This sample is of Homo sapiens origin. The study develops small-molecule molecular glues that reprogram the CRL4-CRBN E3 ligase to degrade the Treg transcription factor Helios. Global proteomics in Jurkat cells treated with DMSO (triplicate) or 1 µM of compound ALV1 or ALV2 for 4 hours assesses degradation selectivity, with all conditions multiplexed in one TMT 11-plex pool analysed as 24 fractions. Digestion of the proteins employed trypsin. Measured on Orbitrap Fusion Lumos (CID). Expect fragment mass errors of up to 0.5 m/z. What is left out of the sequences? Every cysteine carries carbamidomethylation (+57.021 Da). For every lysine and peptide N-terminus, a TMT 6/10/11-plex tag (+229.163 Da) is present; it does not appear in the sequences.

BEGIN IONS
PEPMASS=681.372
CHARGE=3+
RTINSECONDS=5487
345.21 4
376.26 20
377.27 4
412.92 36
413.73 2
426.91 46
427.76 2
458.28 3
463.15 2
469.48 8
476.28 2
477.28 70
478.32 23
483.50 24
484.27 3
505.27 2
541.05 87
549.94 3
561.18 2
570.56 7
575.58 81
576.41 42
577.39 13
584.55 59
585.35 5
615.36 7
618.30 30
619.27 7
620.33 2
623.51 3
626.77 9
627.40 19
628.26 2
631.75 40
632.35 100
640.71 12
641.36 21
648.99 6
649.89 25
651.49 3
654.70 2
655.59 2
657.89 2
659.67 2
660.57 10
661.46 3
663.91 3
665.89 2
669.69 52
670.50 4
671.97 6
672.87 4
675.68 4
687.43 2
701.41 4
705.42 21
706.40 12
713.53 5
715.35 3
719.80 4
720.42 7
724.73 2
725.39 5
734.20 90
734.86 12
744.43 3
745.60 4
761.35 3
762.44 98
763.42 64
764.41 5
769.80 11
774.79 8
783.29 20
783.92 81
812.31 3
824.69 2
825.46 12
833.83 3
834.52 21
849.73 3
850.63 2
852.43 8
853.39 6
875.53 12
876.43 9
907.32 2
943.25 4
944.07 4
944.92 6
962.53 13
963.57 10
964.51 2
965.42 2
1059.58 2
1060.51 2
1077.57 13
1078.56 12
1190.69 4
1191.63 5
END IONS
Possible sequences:
* DLCPHLDSIGEVTK, almost certain
Elemental formula: C83[13C]8H150N20[15N]2O28S
Theoretical neutral mass: 2041.0920 Da
Bonds covered: 13 of 13
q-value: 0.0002
Protein: Ubiquitin carboxyl-terminal hydrolase 20 (USP20, Q9Y2K6)
Interpreted peaks:
345.21  b1
376.26  y1
377.27  y1+i
426.91  b5^2
458.28  b2
477.28  y2
478.32  y2+i
483.50  b6^2
541.05  b7^2
576.41  y3
577.39  y3+i
584.55  b8^2
618.30  b3
619.27  b3+i
640.71  b9^2
660.57  b10-H2O^2
669.69  b10^2
705.42  y4
706.40  y4+i
715.35  b4
734.20  b11^2
744.43  y5-H2O
762.44  y5
783.29  b12^2
852.43  b5
875.53  y6
876.43  y6+i
962.53  y7
963.57  y7+i
965.42  b6
1077.57  y8
1190.69  y9